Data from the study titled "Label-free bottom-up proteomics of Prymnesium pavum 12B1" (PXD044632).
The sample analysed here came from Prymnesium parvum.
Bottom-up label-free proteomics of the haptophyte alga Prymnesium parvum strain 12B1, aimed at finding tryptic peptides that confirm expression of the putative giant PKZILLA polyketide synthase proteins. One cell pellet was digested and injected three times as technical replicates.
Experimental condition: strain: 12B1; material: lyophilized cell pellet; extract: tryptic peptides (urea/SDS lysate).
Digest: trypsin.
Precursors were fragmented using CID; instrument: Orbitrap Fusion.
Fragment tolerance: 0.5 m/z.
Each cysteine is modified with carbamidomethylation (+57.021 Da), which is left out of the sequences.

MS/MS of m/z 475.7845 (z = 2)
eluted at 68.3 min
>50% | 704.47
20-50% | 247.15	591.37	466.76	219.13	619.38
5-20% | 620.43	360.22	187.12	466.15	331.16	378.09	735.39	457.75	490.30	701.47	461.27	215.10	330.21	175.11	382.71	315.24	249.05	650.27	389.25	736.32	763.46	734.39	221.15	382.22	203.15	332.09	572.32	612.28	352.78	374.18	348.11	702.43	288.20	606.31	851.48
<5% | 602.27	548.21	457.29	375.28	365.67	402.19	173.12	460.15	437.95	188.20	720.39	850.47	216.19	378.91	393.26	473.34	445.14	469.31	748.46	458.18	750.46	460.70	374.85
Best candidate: VFITTTLR
Confidence: 99%
Modified residues: none
Calculated mass: 949.5597 Da
Precursor mass error: -5.5 ppm
Intensity explained: 50%
Cleavages seen: 7 of 7
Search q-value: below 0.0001
Measured neutral mass: 949.554 Da
Stretches of unproven order: none
Fragment matches:
175.11 → y1
288.20 → y2
389.25 → y3
490.30 → y4
591.37 → y5
704.47 → y6
851.48 → y7
247.15 → b2
360.22 → b3
461.27 → b4
473.34 → y4-NH3
219.13 → a2
748.46 → a7
466.76 → precursor-H2O++